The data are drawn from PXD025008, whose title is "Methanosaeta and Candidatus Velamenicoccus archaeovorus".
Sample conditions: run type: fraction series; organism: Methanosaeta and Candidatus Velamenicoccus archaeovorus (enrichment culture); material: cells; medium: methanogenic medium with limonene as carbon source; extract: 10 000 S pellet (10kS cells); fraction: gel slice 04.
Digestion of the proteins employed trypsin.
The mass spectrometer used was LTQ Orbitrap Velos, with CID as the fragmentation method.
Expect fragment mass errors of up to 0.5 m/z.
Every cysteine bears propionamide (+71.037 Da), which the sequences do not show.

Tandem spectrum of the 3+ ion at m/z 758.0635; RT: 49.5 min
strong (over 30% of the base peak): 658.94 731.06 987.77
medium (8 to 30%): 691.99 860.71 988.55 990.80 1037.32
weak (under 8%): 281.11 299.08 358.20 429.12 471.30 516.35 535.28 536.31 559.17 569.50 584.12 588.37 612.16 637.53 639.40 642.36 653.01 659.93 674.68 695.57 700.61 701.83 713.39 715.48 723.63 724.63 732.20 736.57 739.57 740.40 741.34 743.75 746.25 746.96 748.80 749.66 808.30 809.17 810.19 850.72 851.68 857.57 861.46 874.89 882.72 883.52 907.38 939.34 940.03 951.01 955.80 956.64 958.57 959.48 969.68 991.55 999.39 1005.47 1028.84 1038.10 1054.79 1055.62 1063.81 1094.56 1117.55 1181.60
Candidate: QAVPLM[+15.9949]ITERPLVGTDMEQK (prob. 99%)
Calculated mass: 2271.1603 Da; Mass error: +3.7 ppm; Share of listed intensity explained: 60%; Cleavages seen: 10 of 19; Order not fixed by the main ion series: Q1-A2, P4-L5, I7-T8, P11-L12, G14-D16, M17-K20
Fragment ions:
- 535.28: y4
- 808.30: y7
- 907.38: y8
- 1117.55: y10
- 637.53: y11++
- 701.83: y12++
- 809.17: y14++
- 882.72: y15++
- 987.77: y17++
- 658.94: y17+++
- 1037.32: y18++
- 691.99: y18+++
- 299.08: b3
- 281.11: b3-H2O
- 860.71: b16-H2O++
- 990.80: b18-H2O++
- 536.31: y4 iso1